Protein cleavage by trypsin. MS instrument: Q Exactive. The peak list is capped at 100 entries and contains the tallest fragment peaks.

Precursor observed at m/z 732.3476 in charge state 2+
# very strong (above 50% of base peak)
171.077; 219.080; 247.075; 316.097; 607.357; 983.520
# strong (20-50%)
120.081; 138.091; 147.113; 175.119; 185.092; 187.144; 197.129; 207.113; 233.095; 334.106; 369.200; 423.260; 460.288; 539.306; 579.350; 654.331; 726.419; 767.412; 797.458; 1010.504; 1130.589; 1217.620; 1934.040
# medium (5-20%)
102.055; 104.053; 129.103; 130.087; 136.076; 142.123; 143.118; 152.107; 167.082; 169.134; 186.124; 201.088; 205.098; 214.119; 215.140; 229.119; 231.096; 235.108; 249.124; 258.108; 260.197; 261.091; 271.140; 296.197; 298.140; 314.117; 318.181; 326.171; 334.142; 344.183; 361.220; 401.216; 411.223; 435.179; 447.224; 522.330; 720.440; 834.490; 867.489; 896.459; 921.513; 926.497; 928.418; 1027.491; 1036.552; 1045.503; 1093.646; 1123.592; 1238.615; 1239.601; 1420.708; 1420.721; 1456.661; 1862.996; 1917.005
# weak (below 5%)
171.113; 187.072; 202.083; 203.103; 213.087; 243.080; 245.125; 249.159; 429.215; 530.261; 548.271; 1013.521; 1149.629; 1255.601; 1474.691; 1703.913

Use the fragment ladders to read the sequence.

For precursor m/z 732.3476 and charge 2+: neutral mass 1462.681 Da.

y ladder from the C-terminus, baseline water + proton = 19.018:
y1 147.113: +128.095 = K
y2 260.197: +113.084 = L/I
y3 423.260: +163.063 = Y
y4 522.330: +99.070 = V
y5 579.350: +57.020 = G
y6 726.419: +147.069 = F
y7 797.458: +71.039 = A
y8 926.497: +129.039 = E
y9 983.520: +57.023 = G
y10 1130.589: +147.069 = F
y11 1217.620: +87.031 = S
Taking the last y ion from MH+ leaves 246.07 = perhaps D + M (order unknown)

Take a proton (1.007) as the start and read the b series from the N-terminus:
b2 247.075: +246.068 = perhaps D + M (order unknown)
b3 334.106: +87.031 = S

What the steps support is [246.068 Da]SFGEAFGVYLK; they leave the rest open. Leu and Ile weigh the same, so both are written L.

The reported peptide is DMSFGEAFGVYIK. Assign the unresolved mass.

The gap of 246.068 is DM, calculated 246.067.
The whole peptide comes to 1462.680 Da, against 1462.681 measured.

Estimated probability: 99%
Fragment matches: 102.055 -> imm. E | 104.053 -> imm. M | 120.081 -> imm. F | 129.103 -> y(1)-H2O | 130.087 -> y(1)-NH3 | 136.076 -> imm. Y | 147.113 -> y(1) | 219.080 -> a(2) | 247.075 -> b(2) | 258.108 -> internal GEA | 260.197 -> y(2) | 316.097 -> b(3)-H2O | 334.106 -> b(3) | 334.142 -> internal FGE | 423.260 -> y(3) | 522.330 -> y(4) | 579.350 -> y(5) | 726.419 -> y(6) | 797.458 -> y(7) | 926.497 -> y(8) | 983.520 -> y(9) | 1130.589 -> y(10) | 1217.620 -> y(11)